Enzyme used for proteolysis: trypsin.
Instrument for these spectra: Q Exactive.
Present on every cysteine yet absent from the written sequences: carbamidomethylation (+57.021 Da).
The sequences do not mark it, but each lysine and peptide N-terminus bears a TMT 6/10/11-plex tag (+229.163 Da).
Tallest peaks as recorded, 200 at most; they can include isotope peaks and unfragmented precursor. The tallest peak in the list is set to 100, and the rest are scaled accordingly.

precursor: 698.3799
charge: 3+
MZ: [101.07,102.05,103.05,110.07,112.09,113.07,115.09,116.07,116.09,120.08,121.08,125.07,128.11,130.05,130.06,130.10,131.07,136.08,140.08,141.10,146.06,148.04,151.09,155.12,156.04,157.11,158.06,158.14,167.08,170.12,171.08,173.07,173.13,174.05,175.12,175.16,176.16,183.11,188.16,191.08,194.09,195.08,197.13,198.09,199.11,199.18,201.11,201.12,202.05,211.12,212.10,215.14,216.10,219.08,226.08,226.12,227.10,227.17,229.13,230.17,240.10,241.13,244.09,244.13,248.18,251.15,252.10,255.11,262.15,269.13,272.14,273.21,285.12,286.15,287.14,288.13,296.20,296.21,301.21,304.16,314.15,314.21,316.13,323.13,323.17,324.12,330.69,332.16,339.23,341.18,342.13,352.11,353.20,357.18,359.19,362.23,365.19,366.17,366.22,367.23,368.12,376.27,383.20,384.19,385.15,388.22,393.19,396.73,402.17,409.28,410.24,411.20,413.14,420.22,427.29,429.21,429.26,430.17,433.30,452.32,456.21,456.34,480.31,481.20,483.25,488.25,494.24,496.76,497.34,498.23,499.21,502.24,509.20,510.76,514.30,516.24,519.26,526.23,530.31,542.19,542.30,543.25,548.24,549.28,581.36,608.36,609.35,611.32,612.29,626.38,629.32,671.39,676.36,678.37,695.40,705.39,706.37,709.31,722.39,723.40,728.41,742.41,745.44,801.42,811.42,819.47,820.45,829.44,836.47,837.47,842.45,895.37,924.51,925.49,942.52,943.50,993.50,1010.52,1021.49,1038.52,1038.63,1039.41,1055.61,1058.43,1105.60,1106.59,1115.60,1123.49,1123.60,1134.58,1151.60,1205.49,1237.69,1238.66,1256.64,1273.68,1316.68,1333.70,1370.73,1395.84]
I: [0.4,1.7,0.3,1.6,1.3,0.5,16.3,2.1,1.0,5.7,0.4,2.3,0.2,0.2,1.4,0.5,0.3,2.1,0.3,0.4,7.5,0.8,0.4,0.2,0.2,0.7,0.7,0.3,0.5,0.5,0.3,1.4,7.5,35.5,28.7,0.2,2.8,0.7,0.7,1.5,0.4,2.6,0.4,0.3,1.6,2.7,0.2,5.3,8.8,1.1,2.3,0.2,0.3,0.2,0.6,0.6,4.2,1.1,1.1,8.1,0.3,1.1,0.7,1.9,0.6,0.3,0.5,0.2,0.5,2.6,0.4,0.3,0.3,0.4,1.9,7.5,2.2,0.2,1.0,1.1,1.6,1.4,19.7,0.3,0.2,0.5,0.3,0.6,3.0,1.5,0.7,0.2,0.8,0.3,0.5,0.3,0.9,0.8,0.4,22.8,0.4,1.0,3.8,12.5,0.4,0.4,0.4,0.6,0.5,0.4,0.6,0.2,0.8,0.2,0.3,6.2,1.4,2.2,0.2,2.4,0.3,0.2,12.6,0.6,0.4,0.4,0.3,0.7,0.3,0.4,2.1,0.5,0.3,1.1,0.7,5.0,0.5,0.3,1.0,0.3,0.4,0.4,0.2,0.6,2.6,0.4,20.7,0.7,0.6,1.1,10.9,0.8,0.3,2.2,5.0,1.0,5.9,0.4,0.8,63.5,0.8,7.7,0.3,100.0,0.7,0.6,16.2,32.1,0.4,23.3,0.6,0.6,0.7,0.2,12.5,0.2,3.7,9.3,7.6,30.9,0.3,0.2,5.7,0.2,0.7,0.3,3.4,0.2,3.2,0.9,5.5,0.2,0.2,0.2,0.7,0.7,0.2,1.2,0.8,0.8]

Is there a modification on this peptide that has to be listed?
Yes, list dioxidation on W6.

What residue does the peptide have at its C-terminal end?
R = arginine.

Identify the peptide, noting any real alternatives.
HIENPW(+31.99)LISILDPER - 90%

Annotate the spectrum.
175.12: y1, 304.16: y2, 201.11: y3++, 516.24: y4, 629.32: y5, 742.41: y6, 829.44: y7, 942.52: y8, 1055.61: y9, 1273.68: y10, 1370.73: y11, 367.23: b1, 480.31: b2, 609.35: b3, 723.40: b4, 820.45: b5, 1038.52: b6, 1151.60: b7, 676.36: b9++, 157.11: y1-H2O, 286.15: y2-H2O, 287.14: y2-NH3, 383.20: y3-H2O, 384.19: y3-NH3, 498.23: y4-H2O, 499.21: y4-NH3, 611.32: y5-H2O, 612.29: y5-NH3, 811.42: y7-H2O, 924.51: y8-H2O, 925.49: y8-NH3, 1256.64: y10-NH3, 705.39: b4-H2O, 706.37: b4-NH3, 353.20: b4-H2O++, 1021.49: b6-NH3, 510.76: b6-H2O++, 1134.58: b7-NH3, 1333.70: b9-H2O, 339.23: a1, 452.32: a2, 581.36: a3, 695.40: a4, 1010.52: a6, 1123.60: a7, 173.13: int. IS-CO, 183.11: int. IS-H2O, 199.11: int. PE-CO, 199.18: int. LI-CO, 201.12: int. IS, 212.10: int. NP, 216.10: int. EN-CO, 226.08: int. EN-H2O, 227.10: int. PE, 227.17: int. LI, 244.09: int. EN, 288.13: int. PW(+31.99)-CO, 296.20: int. LIS-H2O, 314.21: int. LIS, 316.13: int. PW(+31.99), 324.12: int. DPE-H2O, 332.16: int. W(+31.99)L, 342.13: int. DPE, 357.18: int. IEN, 427.29: int. LISI, 429.21: int. PW(+31.99)L, 430.17: int. NPW(+31.99), 542.30: int. PW(+31.99)LI, 543.25: int. NPW(+31.99)L, 102.05: E immonium, 110.07: H immonium, 112.09: R-NH3 immonium, 230.17: whole tag

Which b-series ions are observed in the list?
b1, b2, b3, b4, b5, b6, b7 and b9.

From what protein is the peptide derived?
Maestro heat-like repeat-containing protein family member 1 (NEMVEDRAFT_v1g89449, A7RPZ1), residues 797 to 811.

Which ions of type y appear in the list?
y1, y2, y3, y4, y5, y6, y7, y8, y9, y10 and y11.

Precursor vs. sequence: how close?
By calculation the m/z is 698.3791, which means an error of +1.1 ppm.